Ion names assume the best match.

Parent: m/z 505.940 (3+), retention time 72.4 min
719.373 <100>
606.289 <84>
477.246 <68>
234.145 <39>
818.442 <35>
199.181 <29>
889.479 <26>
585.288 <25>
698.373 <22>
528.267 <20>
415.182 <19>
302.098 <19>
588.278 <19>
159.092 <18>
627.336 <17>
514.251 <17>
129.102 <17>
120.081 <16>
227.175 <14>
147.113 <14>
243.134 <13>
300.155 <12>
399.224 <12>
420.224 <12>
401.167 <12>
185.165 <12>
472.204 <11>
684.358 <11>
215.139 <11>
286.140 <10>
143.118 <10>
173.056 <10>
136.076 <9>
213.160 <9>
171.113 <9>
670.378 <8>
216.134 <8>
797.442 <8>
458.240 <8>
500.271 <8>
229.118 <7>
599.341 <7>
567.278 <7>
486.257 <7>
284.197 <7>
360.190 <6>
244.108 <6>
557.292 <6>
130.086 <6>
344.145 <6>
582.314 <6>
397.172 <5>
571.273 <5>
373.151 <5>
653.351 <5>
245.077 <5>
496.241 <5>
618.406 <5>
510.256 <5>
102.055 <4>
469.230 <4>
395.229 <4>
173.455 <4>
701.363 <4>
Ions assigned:
- Imm-E, 102.055
- y1-H2O, 129.102
- y1-NH3, 130.086
- internal LG-CO, 143.118
- y1, 147.113
- Imm-W, 159.092
- internal LG, 171.113
- internal GD, 173.056
- internal VL-CO, 185.165
- a2, 199.181
- internal VL, 213.160
- internal LE-CO, 215.139
- y2-H2O, 216.134
- b2, 227.175
- internal EV, 229.118
- y2, 234.145
- internal LE, 243.134
- internal GW, 244.108
- internal DE, 245.077
- b3, 284.197
- internal LGD, 286.140
- internal EVA, 300.155
- internal GDE, 302.098
- internal DEV, 344.145
- y6 2+, 360.190
- internal EGW, 373.151
- b4, 399.224
- internal GDEV, 401.167
- internal LGDE, 415.182
- y3, 420.224
- y4, 477.246
- a5, 500.271
- b5-H2O, 510.256
- b5, 528.267
- y5-H2O, 588.278
- a6, 599.341
- y5, 606.289
- b6, 627.336
- a7, 670.378
- b7, 698.373
- y6-H2O, 701.363
- y6, 719.373
- b8, 797.442
- y7, 818.442
- y8, 889.479
Top candidate: ILGDEVAVLEGWSK
Match confidence: 0.99
Also possible: none found
PTMs: none | Molecular formula: C69H110N16O22 | Matched intensity: 83% | Backbone bonds with an ion: 12 of 13 | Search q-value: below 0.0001 | From protein: Polyribonucleotide nucleotidyltransferase (pnp, A0AA86DXI2) | Taxon: Sulfurospirillum multivorans | Observed mass: 1514.798 Da | Stretches of unproven order: none

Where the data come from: The study covers Sulfurospirillum multivorans and Sulfurospirillum cavolei NBRC 109482. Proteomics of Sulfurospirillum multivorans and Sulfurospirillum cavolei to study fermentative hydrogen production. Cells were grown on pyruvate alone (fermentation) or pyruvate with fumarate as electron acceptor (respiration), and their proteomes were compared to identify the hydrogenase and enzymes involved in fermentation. Recorded for this sample: material: cells; extract: crude extract, short SDS gel cleanup. Digestion protease: trypsin. MS2 spectra: HCD, acquired on Orbitrap Fusion.